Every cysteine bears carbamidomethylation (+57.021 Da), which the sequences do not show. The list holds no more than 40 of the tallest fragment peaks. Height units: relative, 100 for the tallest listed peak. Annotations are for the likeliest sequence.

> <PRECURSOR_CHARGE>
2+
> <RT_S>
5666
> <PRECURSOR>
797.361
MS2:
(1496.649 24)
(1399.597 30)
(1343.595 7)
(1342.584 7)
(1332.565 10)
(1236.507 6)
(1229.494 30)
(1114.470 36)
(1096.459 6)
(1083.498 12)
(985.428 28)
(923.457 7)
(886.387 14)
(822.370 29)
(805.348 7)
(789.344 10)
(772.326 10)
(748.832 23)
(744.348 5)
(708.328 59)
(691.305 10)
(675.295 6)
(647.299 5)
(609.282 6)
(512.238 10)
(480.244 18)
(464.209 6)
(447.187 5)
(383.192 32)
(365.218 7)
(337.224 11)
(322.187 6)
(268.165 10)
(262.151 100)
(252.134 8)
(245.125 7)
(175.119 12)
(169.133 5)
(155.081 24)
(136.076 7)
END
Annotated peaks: y1 (175.119), y2 (262.151), y4 (464.209), y6 (708.328), y7 (822.370), y8 (985.428), y9 (1114.470), y10 (1229.494), y11 (1342.584), y12 (1399.597), y13 (1496.649), y13++ (748.832), b3 (252.134), b4 (365.218), b5 (480.244), b6 (609.282), b8 (886.387), b12 (1332.565), y2-NH3 (245.125), y4-NH3 (447.187), y6-NH3 (691.305), y7-NH3 (805.348), y9-H2O (1096.459), a4 (337.224), int PG (155.081), int PGL (268.165), int PGLD (383.192), int PGLDEY (675.295), immonium Y (136.076), y11 iso1 (1343.595)
Possible sequences:
1. PPGLDEYNPFSDSR (99%)
Modified residues: none
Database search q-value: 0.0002
Protein's organism: Homo sapiens
Neutral mass: 1592.707 Da
Cleavage: one end was not made by the enzyme
Stretches of unproven order: P9-F10, S11-D12

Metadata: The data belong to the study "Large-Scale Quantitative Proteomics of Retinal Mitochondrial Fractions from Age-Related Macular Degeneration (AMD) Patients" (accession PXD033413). Biological source: Homo sapiens. The sample: material: retinal pigment epithelium, organelle-enriched fraction; clinical group: early AMD (Minnesota Grading System stage 2). The sample was digested using trypsin. These spectra were measured on Orbitrap Fusion Lumos.